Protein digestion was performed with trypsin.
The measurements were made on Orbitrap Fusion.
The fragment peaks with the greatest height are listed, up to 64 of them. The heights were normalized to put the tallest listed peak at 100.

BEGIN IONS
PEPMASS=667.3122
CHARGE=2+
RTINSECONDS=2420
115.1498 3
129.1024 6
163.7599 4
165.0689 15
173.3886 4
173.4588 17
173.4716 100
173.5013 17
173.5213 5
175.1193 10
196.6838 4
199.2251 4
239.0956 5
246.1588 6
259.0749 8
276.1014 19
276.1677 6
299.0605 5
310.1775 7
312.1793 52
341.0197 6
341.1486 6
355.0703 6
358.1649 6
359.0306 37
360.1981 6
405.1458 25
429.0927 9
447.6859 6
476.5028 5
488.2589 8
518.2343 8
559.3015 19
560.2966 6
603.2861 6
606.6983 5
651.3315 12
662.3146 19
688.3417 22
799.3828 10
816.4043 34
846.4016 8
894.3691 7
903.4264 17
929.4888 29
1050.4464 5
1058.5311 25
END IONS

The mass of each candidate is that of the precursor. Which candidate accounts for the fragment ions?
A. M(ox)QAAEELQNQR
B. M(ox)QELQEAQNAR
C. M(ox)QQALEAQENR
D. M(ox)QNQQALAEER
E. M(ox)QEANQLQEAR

B. b and y ions matched in the spectrum: 3 for A, 12 for B, 3 for C, 3 for D and 6 for E.

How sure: 99%
Assignments:
175.1193 → y(1)
246.1588 → y(2)
360.1981 → y(3)
488.2589 → y(4)
559.3015 → y(5)
688.3417 → y(6)
816.4043 → y(7)
929.4888 → y(8)
1058.5311 → y(9)
276.1014 → b(2)
405.1458 → b(3)
518.2343 → b(4)
799.3828 → y(7)-NH3
259.0749 → b(2)-NH3
341.1486 → b(3)-CH4SO